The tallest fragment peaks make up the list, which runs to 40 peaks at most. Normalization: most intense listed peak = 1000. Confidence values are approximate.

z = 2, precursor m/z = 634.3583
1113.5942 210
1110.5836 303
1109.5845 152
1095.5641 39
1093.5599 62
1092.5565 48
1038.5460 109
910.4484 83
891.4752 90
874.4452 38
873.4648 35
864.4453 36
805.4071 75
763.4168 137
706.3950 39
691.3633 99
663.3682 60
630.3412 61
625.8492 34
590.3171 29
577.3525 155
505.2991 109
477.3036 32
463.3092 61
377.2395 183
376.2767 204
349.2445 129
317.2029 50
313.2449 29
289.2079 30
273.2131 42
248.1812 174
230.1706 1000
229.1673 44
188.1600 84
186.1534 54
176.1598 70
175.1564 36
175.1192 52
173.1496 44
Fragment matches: whole tag = 230.1706, a1 = 349.2445, y1 = 376.2767, b1 = 377.2395, y2 = 463.3092, a2 = 477.3036, b2 = 505.2991, y3 = 577.3525, parent-17^2 = 625.8492, a4 = 663.3682, b4 = 691.3633, y4 = 706.3950, y5 = 763.4168, b5 = 805.4071, y6-18 = 873.4648, y6-17 = 874.4452, y6 = 891.4752
ID: [+229.1629]-FQGENSK[+229.1629] [very high, 99%]
Mods: a TMT 6/10/11-plex tag on the N-terminus and a TMT 6/10/11-plex tag on K7
Molecular formula: C50[13C]8H92N12[15N]2O17
Precursor error: +3.7 ppm
Protein's organism: Mus musculus
Observed mass: 1266.702 Da
Residues the ladder does not order: none

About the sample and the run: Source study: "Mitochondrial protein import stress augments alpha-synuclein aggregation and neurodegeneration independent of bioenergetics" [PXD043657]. Species sampled: Mus musculus. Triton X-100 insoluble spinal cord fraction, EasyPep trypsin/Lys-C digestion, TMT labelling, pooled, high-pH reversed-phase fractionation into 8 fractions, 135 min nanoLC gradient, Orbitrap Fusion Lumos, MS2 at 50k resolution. The sample: material: spinal cord, Triton X-100 insoluble fraction; extract: 0.5% Triton X-100 insoluble fraction. Peptides were generated by digestion with trypsin. Spectra were acquired on Orbitrap Fusion Lumos.